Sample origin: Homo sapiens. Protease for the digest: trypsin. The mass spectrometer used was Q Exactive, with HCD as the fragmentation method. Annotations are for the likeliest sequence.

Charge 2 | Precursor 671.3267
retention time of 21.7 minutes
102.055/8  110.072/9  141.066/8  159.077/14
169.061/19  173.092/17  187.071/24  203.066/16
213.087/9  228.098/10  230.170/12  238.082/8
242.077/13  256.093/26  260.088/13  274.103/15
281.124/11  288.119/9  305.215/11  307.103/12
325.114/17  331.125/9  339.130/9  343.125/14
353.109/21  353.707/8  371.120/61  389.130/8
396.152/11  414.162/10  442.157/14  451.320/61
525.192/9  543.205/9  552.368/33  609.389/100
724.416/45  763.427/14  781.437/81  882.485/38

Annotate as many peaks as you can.
mz,ion
451.320,y1 +K[+304.2071]
552.368,y2 +T
609.389,y3 +G
724.416,y4 +D
781.437,y5 +G
882.485,y6 +T
187.071,b2 +EG
274.103,b3 +S
389.130,b4 +D
763.427,y5-H2O
169.061,b2-H2O
256.093,b3-H2O
371.120,b4-H2O
442.157,b5-H2O
543.205,b6-H2O
102.055,a1
159.077,a2
173.092,AT internal
203.066,SD internal
242.077,GSD-H2O internal
260.088,GSD internal
288.119,DAT internal
331.125,GSDA internal
305.215,cleaved tag

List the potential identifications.
EGSDATGDGTK[+304.2071]
Reliability: 99%

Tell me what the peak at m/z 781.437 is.
At m/z 781.437 the ion is y5, which denotes the last 5 residues (GDGTK), charge 1+.

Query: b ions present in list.
b2, b3 and b4.

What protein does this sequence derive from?
Asparagine--tRNA ligase, cytoplasmic (NARS1, O43776), residues 12 to 22.

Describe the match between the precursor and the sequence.
Taking 671.3263 as the calculated m/z, the error equals +0.6 ppm.